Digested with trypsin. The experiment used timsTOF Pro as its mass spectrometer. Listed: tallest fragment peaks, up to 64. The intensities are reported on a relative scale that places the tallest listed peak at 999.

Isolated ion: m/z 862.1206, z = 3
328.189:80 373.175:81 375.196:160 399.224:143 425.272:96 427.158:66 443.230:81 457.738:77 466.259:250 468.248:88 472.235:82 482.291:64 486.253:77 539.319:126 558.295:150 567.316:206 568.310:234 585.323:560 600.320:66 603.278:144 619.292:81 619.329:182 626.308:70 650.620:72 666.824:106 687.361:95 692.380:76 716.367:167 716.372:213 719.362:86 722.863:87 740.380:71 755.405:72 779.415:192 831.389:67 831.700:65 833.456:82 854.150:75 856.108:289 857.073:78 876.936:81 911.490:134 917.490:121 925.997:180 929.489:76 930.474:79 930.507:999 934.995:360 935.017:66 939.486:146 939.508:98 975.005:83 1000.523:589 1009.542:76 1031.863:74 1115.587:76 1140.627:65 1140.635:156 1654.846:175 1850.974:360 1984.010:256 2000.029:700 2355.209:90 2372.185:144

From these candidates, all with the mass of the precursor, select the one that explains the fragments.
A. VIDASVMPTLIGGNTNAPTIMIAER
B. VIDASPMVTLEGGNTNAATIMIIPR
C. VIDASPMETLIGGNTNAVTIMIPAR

Candidate A. How many b and y ions does each candidate match? 19 for A, 5 for B and 4 for C.

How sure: very strong
Fragment annotation: 328.189 is b3 | 375.196 is y3 | 399.224 is b4 | 425.272 is int PTLI | 443.230 is int MPTL | 468.248 is b5-H2O | 486.253 is b5 | 539.319 is int PTLIGG | 558.295 is y10++ | 567.316 is b6-H2O | 585.323 is b6 | 619.329 is y5 | 716.367 is b7 | 722.863 is y14++ | 779.415 is y15++ | 833.456 is y7 | 856.108 is precursor-H2O+++ | 925.997 is y18-H2O++ | 930.507 is y8 | 934.995 is y18++ | 1000.523 is y19++ | 1009.542 is b10-H2O | 1115.587 is y10 | 1140.635 is b11 | 1654.846 is b17 | 1850.974 is y18-H2O | 2000.029 is y19 | 2355.209 is y23-NH3 | 2372.185 is y23